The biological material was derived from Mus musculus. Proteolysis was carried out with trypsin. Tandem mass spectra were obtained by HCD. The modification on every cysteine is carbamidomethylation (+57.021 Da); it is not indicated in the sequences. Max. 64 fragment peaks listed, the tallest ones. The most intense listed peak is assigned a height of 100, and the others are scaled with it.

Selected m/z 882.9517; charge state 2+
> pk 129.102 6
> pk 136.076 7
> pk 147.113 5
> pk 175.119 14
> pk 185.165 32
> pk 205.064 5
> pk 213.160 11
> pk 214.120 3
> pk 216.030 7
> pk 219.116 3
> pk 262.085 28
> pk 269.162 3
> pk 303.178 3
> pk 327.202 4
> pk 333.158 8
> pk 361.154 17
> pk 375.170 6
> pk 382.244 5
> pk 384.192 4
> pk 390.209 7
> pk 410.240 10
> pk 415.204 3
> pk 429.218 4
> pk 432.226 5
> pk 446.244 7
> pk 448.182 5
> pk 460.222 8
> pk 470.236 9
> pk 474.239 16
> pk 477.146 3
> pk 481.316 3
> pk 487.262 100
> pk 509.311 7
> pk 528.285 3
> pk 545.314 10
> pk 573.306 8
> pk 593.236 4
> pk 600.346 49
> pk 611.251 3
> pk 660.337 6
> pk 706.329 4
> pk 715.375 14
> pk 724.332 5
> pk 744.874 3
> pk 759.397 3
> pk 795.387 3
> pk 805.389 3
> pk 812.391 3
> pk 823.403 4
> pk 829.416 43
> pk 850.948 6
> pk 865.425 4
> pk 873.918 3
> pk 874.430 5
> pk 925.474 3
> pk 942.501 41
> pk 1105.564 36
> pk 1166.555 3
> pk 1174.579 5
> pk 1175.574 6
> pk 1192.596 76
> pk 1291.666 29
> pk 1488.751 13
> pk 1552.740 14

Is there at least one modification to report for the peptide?
Yes. The peptide carries the following: oxidation on M5.

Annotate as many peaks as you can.
175.119: y1
303.178: y2
390.209: y3
487.262: y4
600.346: y5
715.375: y6
829.416: y7
942.501: y8
1105.564: y9
1192.596: y10
1291.666: y11
1552.740: y14
213.160: b2
327.202: b4
474.239: b5
573.306: b6
660.337: b7
823.403: b8
470.236: y4-NH3
812.391: y7-NH3
925.474: y8-NH3
1174.579: y10-H2O
1175.574: y10-NH3
1488.751: y14-CH4SO
410.240: b5-CH4SO
509.311: b6-CH4SO
805.389: b8-H2O
185.165: a2
446.244: a5
545.314: a6
850.948: parent-CH4SO 2+
874.430: parent-NH3 2+
205.064: GM(+15.99) internal
214.120: VGG internal
262.085: GGM(+15.99) internal
361.154: VGGM(+15.99) internal
136.076: Y immonium

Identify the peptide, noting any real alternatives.
LVGGM(+15.99)VSYLNDLPSQR, 99%

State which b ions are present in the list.
b2, b4, b5, b6, b7 and b8.

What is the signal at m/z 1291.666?
The annotation at m/z 1291.666 is y11, which stands for the last 11 residues (VSYLNDLPSQR), charge 1+.

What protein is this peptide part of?
Peroxisomal acyl-coenzyme A oxidase 1 (Acox1, Q9R0H0), residues 447 to 462; the same sequence is also encoded elsewhere (other genes: 2).

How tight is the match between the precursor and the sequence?
The calculated m/z equals 882.9511; accordingly, the error equals +0.7 ppm.